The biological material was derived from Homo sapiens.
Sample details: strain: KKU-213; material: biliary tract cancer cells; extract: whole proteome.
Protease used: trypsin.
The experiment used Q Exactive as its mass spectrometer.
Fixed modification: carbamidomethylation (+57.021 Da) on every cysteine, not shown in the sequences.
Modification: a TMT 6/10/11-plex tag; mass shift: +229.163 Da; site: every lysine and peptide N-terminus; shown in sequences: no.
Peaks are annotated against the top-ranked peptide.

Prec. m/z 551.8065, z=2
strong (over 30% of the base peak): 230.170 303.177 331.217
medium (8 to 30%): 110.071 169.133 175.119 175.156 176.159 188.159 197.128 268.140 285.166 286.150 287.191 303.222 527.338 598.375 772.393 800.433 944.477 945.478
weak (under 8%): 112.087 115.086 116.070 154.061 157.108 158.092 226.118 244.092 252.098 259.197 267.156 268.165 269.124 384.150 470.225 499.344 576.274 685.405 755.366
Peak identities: immonium R-NH3 112.087; y1-H2O 157.108; y1-NH3 158.092; internal PV-CO 169.133; y1 175.119; internal PV 197.128; intact tag 230.170; internal DQ 244.092; internal PVA 268.165; y2-H2O 285.166; y2-NH3 286.150; y2 303.177; a1 303.222; b1 331.217; internal PVASD 470.225; a3 499.344; b3 527.338; y5 576.274; b4 598.375; b5 685.405; y7-NH3 755.366; y7 772.393; b6 800.433
Best match: TPVASDQR
Match probability: 99%
Runners-up: -
Molecular formula: C43[13C]4H80N13[15N]O16
Precursor error: +0.3 ppm
Share of listed intensity explained: 77%
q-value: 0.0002
Precursor neutral mass: 1101.598 Da
Order taken from the database: P2-V3